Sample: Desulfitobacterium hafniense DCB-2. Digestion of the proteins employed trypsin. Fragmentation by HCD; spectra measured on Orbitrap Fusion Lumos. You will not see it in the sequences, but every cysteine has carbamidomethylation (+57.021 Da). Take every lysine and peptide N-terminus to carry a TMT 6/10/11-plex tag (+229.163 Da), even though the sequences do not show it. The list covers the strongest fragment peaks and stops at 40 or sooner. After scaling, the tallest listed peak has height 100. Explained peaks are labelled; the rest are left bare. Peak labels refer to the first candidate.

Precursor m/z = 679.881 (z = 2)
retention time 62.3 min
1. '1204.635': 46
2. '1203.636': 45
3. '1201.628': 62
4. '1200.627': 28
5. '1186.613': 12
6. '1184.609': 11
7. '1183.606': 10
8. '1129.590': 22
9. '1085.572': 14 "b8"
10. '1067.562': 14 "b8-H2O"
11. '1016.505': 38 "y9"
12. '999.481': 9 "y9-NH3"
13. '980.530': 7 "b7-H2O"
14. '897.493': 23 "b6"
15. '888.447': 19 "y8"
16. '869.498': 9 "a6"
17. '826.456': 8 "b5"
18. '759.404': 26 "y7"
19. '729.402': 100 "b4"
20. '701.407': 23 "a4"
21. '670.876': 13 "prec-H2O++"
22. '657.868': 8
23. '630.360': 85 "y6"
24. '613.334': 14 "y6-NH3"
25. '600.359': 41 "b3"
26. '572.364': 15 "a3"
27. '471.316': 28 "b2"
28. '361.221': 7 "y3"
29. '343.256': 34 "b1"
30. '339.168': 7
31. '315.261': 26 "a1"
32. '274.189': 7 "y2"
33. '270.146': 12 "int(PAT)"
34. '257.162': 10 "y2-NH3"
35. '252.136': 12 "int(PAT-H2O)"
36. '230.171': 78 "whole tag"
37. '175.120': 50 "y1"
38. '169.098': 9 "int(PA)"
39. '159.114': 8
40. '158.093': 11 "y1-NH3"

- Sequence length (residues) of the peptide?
  Length: 10 residues.

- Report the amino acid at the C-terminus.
  Arginine (R)

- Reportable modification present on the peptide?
  None to report.

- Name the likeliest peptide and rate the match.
  LQEEPATSVR
Confidence in the match: very high

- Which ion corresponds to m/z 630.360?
  What appears at m/z 630.360 is y6, namely the last 6 residues (PATSVR), charge 1+.

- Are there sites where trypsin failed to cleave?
  No site was missed.

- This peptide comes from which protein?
  Xanthine dehydrogenase (Dhaf_3138, B8G0A0), residues 379 to 388.